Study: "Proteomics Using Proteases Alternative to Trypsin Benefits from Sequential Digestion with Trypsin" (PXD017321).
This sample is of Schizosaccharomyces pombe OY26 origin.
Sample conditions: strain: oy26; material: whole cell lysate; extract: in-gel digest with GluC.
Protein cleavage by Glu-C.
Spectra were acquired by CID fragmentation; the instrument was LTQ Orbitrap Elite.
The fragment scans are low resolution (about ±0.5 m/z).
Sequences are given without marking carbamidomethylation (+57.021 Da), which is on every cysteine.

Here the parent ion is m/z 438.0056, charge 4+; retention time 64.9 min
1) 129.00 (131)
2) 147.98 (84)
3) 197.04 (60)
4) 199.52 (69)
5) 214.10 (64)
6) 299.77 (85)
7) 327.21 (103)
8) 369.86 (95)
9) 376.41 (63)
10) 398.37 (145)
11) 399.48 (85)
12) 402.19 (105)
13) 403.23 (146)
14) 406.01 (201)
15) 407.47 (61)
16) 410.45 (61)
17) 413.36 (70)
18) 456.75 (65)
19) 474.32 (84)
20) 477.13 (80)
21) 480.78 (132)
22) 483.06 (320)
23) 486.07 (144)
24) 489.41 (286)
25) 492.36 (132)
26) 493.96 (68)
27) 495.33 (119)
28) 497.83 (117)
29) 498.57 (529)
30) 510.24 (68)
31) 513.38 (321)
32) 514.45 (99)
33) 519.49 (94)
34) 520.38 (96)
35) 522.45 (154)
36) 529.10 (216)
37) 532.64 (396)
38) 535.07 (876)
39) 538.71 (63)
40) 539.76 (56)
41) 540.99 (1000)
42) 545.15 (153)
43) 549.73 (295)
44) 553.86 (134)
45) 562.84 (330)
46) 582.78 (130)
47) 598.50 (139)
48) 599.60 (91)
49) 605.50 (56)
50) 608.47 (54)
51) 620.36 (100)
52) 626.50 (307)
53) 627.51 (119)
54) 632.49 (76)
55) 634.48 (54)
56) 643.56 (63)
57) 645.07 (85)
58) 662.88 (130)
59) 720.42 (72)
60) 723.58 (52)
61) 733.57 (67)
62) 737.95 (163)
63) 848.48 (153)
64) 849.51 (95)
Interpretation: GRLVSLKDTIRSFKE
Confidence: 99%
PTMs: none; Formula: C77H133N23O23; Error: -0.7 ppm; Cleavages seen: 8 of 14; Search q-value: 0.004; Taxon: Schizosaccharomyces pombe; Measured neutral mass: 1747.993 Da; Residues the ladder does not order: G1-R2, V4-S5, D8-T9, I10-R11, S12-K14
Assignments:
m/z 147.98: y1+
m/z 197.04: b2-NH3+
m/z 214.10: b2+
m/z 327.21: b3+
m/z 486.07: b9++
m/z 492.36: b13+++ or y4-H2O+
m/z 495.33: b5-H2O+
m/z 498.57: y8++
m/z 510.24: y4+
m/z 513.38: b5+
m/z 514.45: b5+ isotope
m/z 535.07: b14+++
m/z 608.47: b6-H2O+
m/z 620.36: b11++
m/z 626.50: b6+
m/z 627.51: b6+ isotope